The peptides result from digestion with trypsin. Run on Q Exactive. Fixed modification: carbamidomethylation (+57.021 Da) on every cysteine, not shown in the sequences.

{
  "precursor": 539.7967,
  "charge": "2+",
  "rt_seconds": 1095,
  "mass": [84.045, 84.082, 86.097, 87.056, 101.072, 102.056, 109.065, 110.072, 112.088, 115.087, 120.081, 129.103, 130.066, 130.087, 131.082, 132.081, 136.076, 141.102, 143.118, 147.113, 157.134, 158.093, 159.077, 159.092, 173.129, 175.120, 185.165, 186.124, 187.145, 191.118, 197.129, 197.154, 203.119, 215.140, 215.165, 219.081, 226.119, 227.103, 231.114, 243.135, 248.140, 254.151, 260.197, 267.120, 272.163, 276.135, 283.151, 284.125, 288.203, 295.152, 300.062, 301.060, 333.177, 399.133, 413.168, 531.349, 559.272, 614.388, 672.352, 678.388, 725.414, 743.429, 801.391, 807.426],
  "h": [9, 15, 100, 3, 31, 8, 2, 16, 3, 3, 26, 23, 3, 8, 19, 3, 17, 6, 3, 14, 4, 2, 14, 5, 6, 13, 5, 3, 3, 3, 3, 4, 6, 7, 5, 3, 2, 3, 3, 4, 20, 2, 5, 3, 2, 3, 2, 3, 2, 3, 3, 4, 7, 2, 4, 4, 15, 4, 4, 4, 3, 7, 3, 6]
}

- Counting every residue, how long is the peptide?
  It contains 10 residues.

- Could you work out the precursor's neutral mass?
  That works out to 1077.579 Da: (m/z − 1.00728) × 2.

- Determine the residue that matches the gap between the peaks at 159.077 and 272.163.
  The observed gap, 113.086, agrees with the residue mass of leucine or isoleucine (L/I), 113.084.

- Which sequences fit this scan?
    SAIEM(+15.99)ASLLK | very high

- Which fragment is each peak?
  84.045 (imm. E-H2O) | 84.082 (imm. K-NH3) | 86.097 (imm. L/I) | 102.056 (imm. E) | 129.103 (y1-H2O) | 130.087 (y1-NH3) | 131.082 (a2) | 147.113 (y1) | 159.077 (b2) | 254.151 (b3-H2O) | 260.197 (y2) | 272.163 (b3) | 531.349 (y5) | 614.388 (y6-CH4SO) | 678.388 (y6) | 743.429 (y7-CH4SO) | 801.391 (b8-H2O) | 807.426 (y7)

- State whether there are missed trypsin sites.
  None.

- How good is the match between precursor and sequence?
  The calculated m/z comes out at 539.7943, for an error of +4.5 ppm.

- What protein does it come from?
  6,7-dimethyl-8-ribityllumazine synthase (ribE, A0A0K2G9T0), residues 142 to 151.

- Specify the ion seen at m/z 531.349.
  That's y5 at m/z 531.349, in other words the last 5 residues (ASLLK), charge 1+.